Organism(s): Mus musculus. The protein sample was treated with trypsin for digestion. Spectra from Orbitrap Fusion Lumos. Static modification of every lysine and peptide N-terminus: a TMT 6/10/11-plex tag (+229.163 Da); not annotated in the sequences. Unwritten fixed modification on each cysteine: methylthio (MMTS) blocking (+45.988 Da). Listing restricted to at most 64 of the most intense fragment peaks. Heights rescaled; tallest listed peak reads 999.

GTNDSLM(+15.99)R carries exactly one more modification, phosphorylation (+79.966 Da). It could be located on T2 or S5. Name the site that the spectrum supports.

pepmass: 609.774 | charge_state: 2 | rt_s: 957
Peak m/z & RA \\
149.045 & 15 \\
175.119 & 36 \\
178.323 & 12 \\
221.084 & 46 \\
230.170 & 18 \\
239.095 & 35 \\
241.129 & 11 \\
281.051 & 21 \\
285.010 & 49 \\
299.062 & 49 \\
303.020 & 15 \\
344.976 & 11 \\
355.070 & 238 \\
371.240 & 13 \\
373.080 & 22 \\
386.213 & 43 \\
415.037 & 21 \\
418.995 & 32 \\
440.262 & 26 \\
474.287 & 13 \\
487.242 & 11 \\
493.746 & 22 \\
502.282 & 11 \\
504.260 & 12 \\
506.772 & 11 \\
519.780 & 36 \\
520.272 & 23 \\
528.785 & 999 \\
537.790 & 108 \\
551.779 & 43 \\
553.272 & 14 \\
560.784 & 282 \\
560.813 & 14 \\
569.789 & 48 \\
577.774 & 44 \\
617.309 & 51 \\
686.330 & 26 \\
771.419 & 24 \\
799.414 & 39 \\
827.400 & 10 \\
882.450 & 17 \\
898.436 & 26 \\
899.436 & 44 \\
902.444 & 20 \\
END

S5 is the modified position, so the peptide reads GTNDS(+79.97)LM(+15.99)R. b3 at 502.282 and b4 at 617.309: consistent with S5, not with T2.

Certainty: 0.99
Identified fragments:
560.784,precursor-H3PO4 2+
617.309,b4
577.774,precursor-CH4SO 2+
799.414,b6-H3PO4
175.119,y1
686.330,b5-H3PO4
230.170,cleaved tag
474.287,a3
371.240,y3-CH4SO
504.260,y4-H3PO4
502.282,b3